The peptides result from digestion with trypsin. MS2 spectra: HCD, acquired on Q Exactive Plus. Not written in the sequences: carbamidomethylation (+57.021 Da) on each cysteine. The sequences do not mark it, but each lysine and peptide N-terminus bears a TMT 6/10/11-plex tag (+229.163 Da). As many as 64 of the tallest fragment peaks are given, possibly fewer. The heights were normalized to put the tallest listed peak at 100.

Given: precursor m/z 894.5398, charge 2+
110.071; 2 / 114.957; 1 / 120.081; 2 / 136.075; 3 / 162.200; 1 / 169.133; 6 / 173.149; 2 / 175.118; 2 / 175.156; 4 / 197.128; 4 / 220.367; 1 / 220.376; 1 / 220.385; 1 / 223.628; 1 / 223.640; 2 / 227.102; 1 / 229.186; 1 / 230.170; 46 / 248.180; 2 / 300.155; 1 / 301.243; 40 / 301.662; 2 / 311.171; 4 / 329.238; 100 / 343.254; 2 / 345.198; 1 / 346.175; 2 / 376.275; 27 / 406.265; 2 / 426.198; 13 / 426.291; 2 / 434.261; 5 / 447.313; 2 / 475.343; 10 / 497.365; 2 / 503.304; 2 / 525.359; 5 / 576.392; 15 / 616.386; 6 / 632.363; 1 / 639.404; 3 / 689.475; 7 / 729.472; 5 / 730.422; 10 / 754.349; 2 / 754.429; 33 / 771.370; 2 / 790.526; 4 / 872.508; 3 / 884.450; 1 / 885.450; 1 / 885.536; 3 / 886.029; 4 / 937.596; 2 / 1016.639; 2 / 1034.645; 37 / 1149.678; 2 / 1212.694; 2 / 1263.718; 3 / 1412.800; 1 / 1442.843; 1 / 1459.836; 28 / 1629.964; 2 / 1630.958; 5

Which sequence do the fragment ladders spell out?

Precursor at m/z 894.5398 and 2+, hence neutral mass 1787.065 Da.

Take water plus a proton (19.018) as the start and read the y series from the C-terminus:
y1 376.275: +357.257 = K(+229.16)
y2 475.343: +99.068 = V
y3 576.392: +101.049 = T
y4 689.475: +113.083 = L/I
y5 790.526: +101.051 = T
y6 937.596: +147.070 = F
y7 1034.645: +97.049 = P
y8 1149.678: +115.033 = D
y9 1263.718: +114.040 = N
y11 1459.836: +196.118 = a gap, perhaps P + V
From the end of the y ladder to the whole peptide (MH+): 328.24 = V with the terminal +229.16

The b-ion series, read from the N-terminus, with a start of 1.007 (one proton):
b1 329.238: +328.231 = V with the terminal +229.16
b2 426.291: +97.053 = P
b3 525.359: +99.068 = V
b4 639.404: +114.045 = N
b5 754.429: +115.025 = D
b? 1212.694: +458.265 = an unresolved gap
b? 1412.800: +200.106 = a gap, perhaps L/I + S, or T + V
Whole peptide (MH+, less water) minus the last b ion: 357.26 = K(+229.16)

matched_peptide = VPVNDPFTLTVK; calculated_mass = 1787.060 Da. The masses do not tell L from I, so that choice is not read from the ladders.

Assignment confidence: confident, 99%
What each peak is: imm(F) 120.081; internal-PV-28 169.133; internal-PV 197.128; intact tag 230.170; a1 301.243; internal-PVN 311.171; b1 329.238; internal-PFT 346.175; y1 376.275; internal-PVND 426.198; b2 426.291; y2 475.343; a3 497.365; b3 525.359; y3 576.392; y9^2+ 632.363; b4 639.404; y4 689.475; y11^2+ 730.422; b5 754.429; y5 790.526; p-18^2+ 885.536; p-17^2+ 886.029; y6 937.596; y7-18 1016.639; y7 1034.645; y8 1149.678; b9 1212.694; y9 1263.718; b11 1412.800; y11 1459.836